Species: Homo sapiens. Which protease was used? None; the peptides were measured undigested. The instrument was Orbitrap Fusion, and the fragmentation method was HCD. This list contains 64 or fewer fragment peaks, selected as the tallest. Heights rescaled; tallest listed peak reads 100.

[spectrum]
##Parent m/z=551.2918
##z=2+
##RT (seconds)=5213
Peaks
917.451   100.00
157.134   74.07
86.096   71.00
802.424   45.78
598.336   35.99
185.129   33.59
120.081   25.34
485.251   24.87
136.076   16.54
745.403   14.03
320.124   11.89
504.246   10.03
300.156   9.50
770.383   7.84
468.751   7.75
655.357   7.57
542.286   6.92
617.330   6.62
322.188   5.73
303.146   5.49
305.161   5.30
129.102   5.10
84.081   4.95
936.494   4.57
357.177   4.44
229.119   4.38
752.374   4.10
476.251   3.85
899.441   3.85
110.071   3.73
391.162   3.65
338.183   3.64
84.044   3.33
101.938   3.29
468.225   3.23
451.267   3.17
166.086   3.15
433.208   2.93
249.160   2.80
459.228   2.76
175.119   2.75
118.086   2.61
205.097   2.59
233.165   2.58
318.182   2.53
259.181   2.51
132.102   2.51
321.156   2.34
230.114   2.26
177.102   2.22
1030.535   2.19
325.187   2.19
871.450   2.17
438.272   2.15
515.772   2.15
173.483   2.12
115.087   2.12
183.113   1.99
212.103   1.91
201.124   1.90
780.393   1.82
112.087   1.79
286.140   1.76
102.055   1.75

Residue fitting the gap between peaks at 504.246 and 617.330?
It works out to 113.084, which fits leucine or isoleucine (L/I) (residue mass 113.084).

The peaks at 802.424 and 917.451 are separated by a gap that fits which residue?
A gap of 115.027 fits aspartate (D), residue mass 115.027.

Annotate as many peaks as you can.
166.086: y1, 322.188: y2, 485.251: y3, 598.336: y4, 745.403: y5, 802.424: y6, 917.451: y7, 459.228: y7²⁺, 1030.535: y8, 515.772: y8²⁺, 185.129: b2, 300.156: b3, 357.177: b4, 504.246: b5, 617.330: b6, 780.393: b7, 936.494: b8, 468.751: b8²⁺, 305.161: y2-NH3, 468.225: y3-NH3, 899.441: y7-H2O, 157.134: a2, 476.251: a5, 542.286: parent-H2O²⁺, 177.102: internal GF-CO, 201.124: internal LD-CO, 205.097: internal GF, 229.119: internal LD, 286.140: internal LDG, 318.182: internal GFI, 320.124: internal DGF, 433.208: internal LDGF, 86.096: immonium L/I, 112.087: immonium R-NH3, 120.081: immonium F, 136.076: immonium Y

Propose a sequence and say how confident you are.
1. ALDGFIYRF | 99%

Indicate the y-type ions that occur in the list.
y1, y2, y3, y4, y5, y6, y7 and y8.

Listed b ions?
b2, b3, b4, b5, b6, b7 and b8.

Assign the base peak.
That's y7 at m/z 917.451, in other words the last 7 residues (DGFIYRF), charge 1+.

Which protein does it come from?
Kelch repeat and BTB domain-containing protein 11 (KBTBD11, O94819), residues 497 to 505.